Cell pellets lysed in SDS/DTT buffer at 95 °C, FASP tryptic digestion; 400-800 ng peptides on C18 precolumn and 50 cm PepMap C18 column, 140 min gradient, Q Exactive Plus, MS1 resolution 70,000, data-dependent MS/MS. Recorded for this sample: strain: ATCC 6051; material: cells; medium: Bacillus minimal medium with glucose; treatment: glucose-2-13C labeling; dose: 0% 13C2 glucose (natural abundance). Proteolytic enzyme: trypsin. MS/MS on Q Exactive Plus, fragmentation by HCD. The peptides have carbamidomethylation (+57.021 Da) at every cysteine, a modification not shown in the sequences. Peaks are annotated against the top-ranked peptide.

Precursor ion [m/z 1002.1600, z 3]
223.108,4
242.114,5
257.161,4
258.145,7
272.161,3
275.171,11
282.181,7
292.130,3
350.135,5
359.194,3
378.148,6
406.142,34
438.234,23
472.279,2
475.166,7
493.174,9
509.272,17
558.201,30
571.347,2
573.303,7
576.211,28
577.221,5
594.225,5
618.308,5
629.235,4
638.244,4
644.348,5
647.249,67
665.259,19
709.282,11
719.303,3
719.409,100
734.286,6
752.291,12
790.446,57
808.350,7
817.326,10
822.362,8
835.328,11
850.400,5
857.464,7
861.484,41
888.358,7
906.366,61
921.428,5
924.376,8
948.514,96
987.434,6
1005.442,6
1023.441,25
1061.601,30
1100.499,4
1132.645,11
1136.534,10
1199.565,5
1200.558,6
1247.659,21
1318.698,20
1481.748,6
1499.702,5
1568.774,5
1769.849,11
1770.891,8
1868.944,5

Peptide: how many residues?
30 amino acid residues.

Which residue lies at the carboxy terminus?
The residue is lysine (K).

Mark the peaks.
y2 +QK 275.171; y3 +Y 438.234; y4 +A 509.272; y6 +PL 719.409; y7 +A 790.446; y8 +A 861.484; y9 +S 948.514; y10 +I 1061.601; y11 +A 1132.645; y12 +D 1247.659; y13 +A 1318.698; y14 +Y 1481.748; y18 1769.849; y19 +V 1868.944; b3 +[-17.0265]-QMY 406.142; b4 +S 493.174; b5 +T 594.225; b6 +A 665.259; b7 +S 752.291; b9 +TA 924.376; b10 +V 1023.441; b11 +I 1136.534; y2-H2O 257.161; y2-NH3 258.145; b4-H2O 475.166; b5-H2O 576.211; b6-H2O 647.249; b7-H2O 734.286; b8-H2O 835.328; b9-H2O 906.366; b10-H2O 1005.442; a3 378.148; int TAV 272.161; int APL 282.181; int YQ 292.130; int YAD 350.135; int STAV 359.194; int PLAYQ 573.303

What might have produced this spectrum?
{"[-17.0265]-QMYSTASTAVIVGGSSYADAISAAPLAYQK": 0.99}

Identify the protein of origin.
N-acetylmuramoyl-L-alanine amidase LytC (lytC, Q02114, Bacillus subtilis), residues 46 to 75.

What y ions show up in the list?
y2, y3, y4, y6, y7, y8, y9, y10, y11, y12, y13, y14, y18 and y19.

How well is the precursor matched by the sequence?
Calculated m/z 1002.1585 implies an error of +1.5 ppm.